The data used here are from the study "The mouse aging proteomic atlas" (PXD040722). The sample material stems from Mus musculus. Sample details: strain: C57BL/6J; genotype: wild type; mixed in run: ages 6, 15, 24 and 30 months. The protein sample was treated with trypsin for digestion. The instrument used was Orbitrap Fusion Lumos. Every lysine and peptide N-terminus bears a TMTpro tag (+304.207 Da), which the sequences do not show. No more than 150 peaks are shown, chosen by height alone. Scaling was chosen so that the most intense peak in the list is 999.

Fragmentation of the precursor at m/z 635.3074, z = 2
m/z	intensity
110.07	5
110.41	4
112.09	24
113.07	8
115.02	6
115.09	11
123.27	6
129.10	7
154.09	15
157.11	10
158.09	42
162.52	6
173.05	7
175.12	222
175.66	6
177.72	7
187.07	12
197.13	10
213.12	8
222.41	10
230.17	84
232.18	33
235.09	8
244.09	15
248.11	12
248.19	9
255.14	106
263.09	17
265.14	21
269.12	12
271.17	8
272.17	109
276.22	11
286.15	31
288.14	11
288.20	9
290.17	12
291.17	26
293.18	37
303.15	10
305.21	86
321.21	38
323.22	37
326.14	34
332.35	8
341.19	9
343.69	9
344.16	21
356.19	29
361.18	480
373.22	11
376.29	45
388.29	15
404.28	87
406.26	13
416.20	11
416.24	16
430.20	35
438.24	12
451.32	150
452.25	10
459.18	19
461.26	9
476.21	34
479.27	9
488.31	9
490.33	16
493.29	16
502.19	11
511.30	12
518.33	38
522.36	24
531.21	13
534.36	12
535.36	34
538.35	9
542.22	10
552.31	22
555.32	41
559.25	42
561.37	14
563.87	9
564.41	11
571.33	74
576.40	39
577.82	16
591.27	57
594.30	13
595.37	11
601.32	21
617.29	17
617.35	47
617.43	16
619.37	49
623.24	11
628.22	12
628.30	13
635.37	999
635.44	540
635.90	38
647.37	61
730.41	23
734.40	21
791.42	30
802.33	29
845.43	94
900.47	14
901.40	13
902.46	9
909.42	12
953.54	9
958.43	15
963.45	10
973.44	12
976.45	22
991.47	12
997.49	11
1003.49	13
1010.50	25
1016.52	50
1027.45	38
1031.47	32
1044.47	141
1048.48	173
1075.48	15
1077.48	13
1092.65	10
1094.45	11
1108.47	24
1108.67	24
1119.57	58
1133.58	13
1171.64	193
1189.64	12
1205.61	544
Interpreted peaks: 175.12 -> y1 | 361.18 -> y3 | 476.21 -> y4 | 623.24 -> y5 | 404.28 -> b1 | 518.33 -> b2 | 647.37 -> b3 | 909.42 -> b5 | 157.11 -> y1-H2O | 158.09 -> y1-NH3 | 286.15 -> y2-H2O | 344.16 -> y3-NH3 | 459.18 -> y4-NH3 | 559.25 -> y5-CH4SO | 802.33 -> y7-CH4SO | 730.41 -> b4-CH4SO | 845.43 -> b5-CH4SO | 902.46 -> b6-CH4SO | 1077.48 -> b7-H2O | 376.29 -> a1 | 490.33 -> a2 | 619.37 -> a3 | 112.09 -> R-NH3 immonium | 305.21 -> tag ion
Match: VNEM(ox)DGER (0.99)
Explained intensity: 24%; Protein match: Liprin-beta-1 (Ppfibp1, Q8C8U0); Position in protein: 214-221; Protein's organism: Mus musculus; Measured neutral mass: 1268.600 Da